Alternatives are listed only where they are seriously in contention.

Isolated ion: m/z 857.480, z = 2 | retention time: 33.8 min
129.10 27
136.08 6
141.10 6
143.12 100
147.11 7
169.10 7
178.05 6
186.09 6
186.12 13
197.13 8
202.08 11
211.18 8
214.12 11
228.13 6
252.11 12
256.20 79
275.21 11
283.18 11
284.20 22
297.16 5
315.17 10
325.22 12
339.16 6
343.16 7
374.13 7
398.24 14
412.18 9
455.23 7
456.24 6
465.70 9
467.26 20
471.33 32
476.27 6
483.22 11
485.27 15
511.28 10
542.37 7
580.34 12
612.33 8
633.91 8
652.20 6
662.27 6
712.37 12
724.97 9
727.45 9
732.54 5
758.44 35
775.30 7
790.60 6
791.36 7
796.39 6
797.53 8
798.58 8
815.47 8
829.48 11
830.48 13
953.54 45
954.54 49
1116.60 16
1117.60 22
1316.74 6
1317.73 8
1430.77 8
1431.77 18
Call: [+57.0215]-LINSLYPEGQAPVKK
Confidence: likely
Neutral mass: 1712.945 Da
Fragment assignments:
129.10 27 y1-H2O
136.08 6 imm. Y
141.10 6 int AP-CO
143.12 100 a1
147.11 7 y1
169.10 7 int AP
178.05 6 none
186.09 6 int GQ
186.12 13 none
197.13 8 int PV
202.08 11 int NS
211.18 8 none
214.12 11 none
228.13 6 int IN
252.11 12 none
256.20 79 a2
275.21 11 y2
283.18 11 none
284.20 22 b2
297.16 5 int QAP
315.17 10 int INS
325.22 12 int PVK
339.16 6 none
343.16 7 none
374.13 7 none
398.24 14 b3
412.18 9 none
455.23 7 none
456.24 6 none
465.70 9 none
467.26 20 b4-H2O
471.33 32 y4
476.27 6 none
483.22 11 int PEGQA
485.27 15 b4
511.28 10 none
542.37 7 y5
580.34 12 b5-H2O
612.33 8 none
633.91 8 none
652.20 6 none
662.27 6 none
712.37 12 none
724.97 9 none
727.45 9 y7
732.54 5 none
758.44 35 none
775.30 7 none
790.60 6 none
791.36 7 none
796.39 6 none
797.53 8 none
798.58 8 none
815.47 8 none
829.48 11 none
830.48 13 none
953.54 45 y9
954.54 49 y9 iso1
1116.60 16 y10
1117.60 22 y10 iso1
1316.74 6 none
1317.73 8 none
1430.77 8 y13
1431.77 18 none

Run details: The biological source of the sample is Mus musculus. Recorded for this sample: material: keratinocytes; genotype: Cre-inducible TurboID-MAP3K1 transgenic. Proteolytic enzyme: trypsin. Mass spectrometer: Orbitrap Eclipse. Fragmentation method: HCD.